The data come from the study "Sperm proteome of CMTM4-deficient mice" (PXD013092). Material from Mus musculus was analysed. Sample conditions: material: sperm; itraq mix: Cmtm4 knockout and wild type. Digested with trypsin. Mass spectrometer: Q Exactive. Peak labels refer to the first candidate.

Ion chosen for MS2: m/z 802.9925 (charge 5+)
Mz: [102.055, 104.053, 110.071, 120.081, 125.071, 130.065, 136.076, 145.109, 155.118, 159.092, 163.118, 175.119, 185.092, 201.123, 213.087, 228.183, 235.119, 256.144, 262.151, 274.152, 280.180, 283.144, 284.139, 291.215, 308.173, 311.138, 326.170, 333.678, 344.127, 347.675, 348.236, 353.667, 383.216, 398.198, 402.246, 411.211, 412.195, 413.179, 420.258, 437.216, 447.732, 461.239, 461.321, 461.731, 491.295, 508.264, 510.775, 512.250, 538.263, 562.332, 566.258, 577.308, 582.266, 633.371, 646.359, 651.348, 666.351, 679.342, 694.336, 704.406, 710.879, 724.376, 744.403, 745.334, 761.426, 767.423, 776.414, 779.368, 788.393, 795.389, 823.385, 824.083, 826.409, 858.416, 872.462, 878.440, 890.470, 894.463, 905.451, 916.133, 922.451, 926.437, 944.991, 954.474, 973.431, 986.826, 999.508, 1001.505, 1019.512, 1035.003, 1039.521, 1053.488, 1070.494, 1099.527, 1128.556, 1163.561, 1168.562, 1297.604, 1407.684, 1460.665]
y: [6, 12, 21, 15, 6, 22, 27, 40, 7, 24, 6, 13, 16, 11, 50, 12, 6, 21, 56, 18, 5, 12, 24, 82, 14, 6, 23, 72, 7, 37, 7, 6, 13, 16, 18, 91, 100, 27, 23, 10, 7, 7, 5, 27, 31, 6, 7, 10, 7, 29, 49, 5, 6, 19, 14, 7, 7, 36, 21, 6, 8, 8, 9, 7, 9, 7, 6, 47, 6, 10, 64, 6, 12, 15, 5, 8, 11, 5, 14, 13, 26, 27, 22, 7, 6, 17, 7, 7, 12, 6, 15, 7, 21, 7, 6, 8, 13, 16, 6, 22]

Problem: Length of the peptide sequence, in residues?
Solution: 29 residues long.

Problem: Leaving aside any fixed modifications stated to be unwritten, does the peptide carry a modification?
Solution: Yes. Modification(s): an iTRAQ 4-plex tag on the N-terminus, an iTRAQ 4-plex tag on K21 and an iTRAQ 4-plex tag on K29.

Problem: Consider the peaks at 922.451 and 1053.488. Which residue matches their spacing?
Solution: The residue matching the gap of 131.037 is methionine (M), residue mass 131.040.

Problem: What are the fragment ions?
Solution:
y1: 291.215
y2: 420.258
y3: 491.295
y4: 562.332
y5: 633.371
y6: 761.426
y7: 890.470
y8: 1019.512
y9++: 646.359
y10++: 710.879
y11++: 767.423
y14++: 944.991
y18+++: 824.083
y19+++: 878.440
y20+++: 916.133
y21+++: 954.474
y22+++: 986.826
y26+++: 1168.562
b1: 274.152
b2: 411.211
b3: 508.264
b4++: 347.675
b5: 823.385
b5++: 412.195
b6: 922.451
b6++: 461.731
b7: 1053.488
b13++: 926.437
y2-H2O: 402.246
y6-NH3: 744.403
y7-H2O: 872.462
y8-H2O: 1001.505
a2: 383.216
a5: 795.389
a6: 894.463
int. PD-CO: 185.092
int. PD: 213.087
int. HP: 235.119
int. PW-CO: 256.144
int. YF-CO: 283.144
int. PW: 284.139
int. YF: 311.138
int. PDL: 326.170
int. MPD: 344.127
int. PWE: 413.179
int. PWEV: 512.250
int. FYRD: 582.266
E immonium: 102.055
M immonium: 104.053
H immonium: 110.071
F immonium: 120.081
Y immonium: 136.076
W immonium: 159.092
tag ion: 145.109

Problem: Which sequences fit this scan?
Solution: [iTRAQ4plex]-EHPWEVMPDLYFYRDPEEIEK[iTRAQ4plex]EEQAAAEK[iTRAQ4plex] (very strong)

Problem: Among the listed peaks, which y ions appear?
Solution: y1, y2, y3, y4, y5, y6, y7, y8, y9, y10, y11, y14, y18, y19, y20, y21, y22 and y26.

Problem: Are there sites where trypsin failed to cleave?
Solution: Uncut after R14 and K21; total 2.

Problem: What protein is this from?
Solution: Small ribosomal subunit protein uS2 (Rpsa, P14206), residues 192 to 220.